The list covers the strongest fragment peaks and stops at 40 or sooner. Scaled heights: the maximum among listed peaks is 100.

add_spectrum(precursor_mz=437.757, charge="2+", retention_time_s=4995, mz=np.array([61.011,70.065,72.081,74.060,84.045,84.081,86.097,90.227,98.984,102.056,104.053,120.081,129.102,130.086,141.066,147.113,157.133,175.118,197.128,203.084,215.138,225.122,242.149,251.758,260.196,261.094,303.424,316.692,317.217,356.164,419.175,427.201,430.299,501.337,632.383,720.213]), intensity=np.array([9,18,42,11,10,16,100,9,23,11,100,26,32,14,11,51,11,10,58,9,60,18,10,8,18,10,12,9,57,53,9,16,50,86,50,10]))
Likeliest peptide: ELMALGLK
Estimated confidence: confident, 99%
Mods: none; Molecular formula: C39H71N9O11S; Monoisotopic mass: 873.4994 Da; Intensity explained: 74%; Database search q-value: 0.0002; Taxon: Bacillus atrophaeus
Annotation:
| m/z | ion |
|---|---|
| 147.113 | y1 |
| 260.196 | y2 |
| 317.217 | y3 |
| 430.299 | y4 |
| 501.337 | y5 |
| 632.383 | y6 |
| 316.692 | y6++ |
| 129.102 | y1-H2O |
| 130.086 | y1-NH3 |
| 225.122 | b2-H2O |
| 356.164 | b3-H2O |
| 427.201 | b4-H2O |
| 102.056 | a1 |
| 215.138 | a2 |
| 203.084 | int(MA) |
| 242.149 | int(ALG) |
| 84.045 | imm. E-H2O |
| 84.081 | imm. K-NH3 |
| 86.097 | imm. L/I |
| 104.053 | imm. M |

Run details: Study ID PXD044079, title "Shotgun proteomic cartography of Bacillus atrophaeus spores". This one is from Bacillus atrophaeus ATCC 9372. The sample: strain: ATCC 9372; material: spores; extract: SDS-PAGE single band, trypsin digest. The proteins had been digested by trypsin. Measurements were performed with Q Exactive HF as the instrument.